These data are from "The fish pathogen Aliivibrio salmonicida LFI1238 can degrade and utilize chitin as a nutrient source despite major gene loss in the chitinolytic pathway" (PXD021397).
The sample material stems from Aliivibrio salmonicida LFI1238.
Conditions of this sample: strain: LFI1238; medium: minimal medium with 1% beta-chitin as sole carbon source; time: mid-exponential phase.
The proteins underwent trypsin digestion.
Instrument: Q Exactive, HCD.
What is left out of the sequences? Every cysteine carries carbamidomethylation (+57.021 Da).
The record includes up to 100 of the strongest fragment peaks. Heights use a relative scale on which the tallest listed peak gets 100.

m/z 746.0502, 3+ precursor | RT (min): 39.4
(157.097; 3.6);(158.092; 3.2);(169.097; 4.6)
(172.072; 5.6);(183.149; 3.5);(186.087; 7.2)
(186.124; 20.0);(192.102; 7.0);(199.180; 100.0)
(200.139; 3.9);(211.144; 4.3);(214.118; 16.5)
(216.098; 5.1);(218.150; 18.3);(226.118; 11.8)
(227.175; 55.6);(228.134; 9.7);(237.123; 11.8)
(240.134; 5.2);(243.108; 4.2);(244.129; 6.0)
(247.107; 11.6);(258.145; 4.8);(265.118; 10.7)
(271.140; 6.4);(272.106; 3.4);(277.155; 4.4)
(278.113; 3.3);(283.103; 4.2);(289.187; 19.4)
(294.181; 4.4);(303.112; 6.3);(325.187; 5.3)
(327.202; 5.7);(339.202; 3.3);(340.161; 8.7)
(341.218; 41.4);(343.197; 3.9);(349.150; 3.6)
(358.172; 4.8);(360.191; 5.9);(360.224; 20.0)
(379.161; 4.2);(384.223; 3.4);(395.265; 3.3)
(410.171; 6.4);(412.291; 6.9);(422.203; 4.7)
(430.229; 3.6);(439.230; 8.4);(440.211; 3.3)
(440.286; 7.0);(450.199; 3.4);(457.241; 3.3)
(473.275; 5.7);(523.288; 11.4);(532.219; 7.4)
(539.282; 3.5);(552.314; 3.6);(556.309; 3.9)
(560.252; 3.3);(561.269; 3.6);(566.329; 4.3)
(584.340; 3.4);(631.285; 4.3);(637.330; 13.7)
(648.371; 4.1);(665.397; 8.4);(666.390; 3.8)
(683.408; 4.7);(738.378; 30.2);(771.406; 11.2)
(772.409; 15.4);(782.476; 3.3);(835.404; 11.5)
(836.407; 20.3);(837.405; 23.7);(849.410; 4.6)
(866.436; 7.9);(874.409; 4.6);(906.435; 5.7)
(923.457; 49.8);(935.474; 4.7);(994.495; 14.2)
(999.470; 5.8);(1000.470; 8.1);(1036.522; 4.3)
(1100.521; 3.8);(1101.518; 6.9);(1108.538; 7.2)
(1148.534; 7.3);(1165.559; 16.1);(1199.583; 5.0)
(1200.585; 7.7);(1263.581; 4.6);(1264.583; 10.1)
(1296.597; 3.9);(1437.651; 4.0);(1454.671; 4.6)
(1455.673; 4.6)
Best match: IINVGSVVGTMGNAGQTNYAAAK [99%]
Precursor error: -1.3 ppm
Explained intensity: 66%
Bond coverage: 18 of 22
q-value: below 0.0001
Precursor neutral mass: 2235.129 Da
Stretches of unproven order: G5-S6, G9-T10, A22-K23
Labelled peaks:
ion	m/z
a2	199.180
b2	227.175
y9	923.457
b3	341.218
y7	738.378
int(NV-CO)	186.124
y4	360.224
y3	289.187
y2	218.150
int(NV)	214.118
y12	1165.559
y10	994.495
y6	637.330
int(VGS-H2O)	226.118
y5	523.288
int(IN)	228.134
b7-H2O	665.397
y8	866.436
y12-NH3	1148.534
int(NA)	186.087
y11	1108.538
b4	440.286
a4	412.291
int(NVG)	271.140
int(MGN)	303.112
int(VGS)	244.129
int(INV)	327.202
y9-NH3	906.435
int(GN)	172.072
int(VGT-H2O)	240.134
int(TN)	216.098
int(VGT)	258.145
int(NVGS)	358.172
b7	683.408
y8-NH3	849.410
y15 M+1	1455.673
y15	1454.671
b6-H2O	566.329
int(TNY)	379.161
int(GNA)	243.108
y15-NH3	1437.651
y4-NH3	343.197
y2-H2O	200.139
y13	1296.597
int(NYA)	349.150
int(VG)	157.097
b6	584.340
int(TNYA)	450.199
int(INVG)	384.223
b8	782.476
int(NY)	278.113
int(NA-CO)	158.092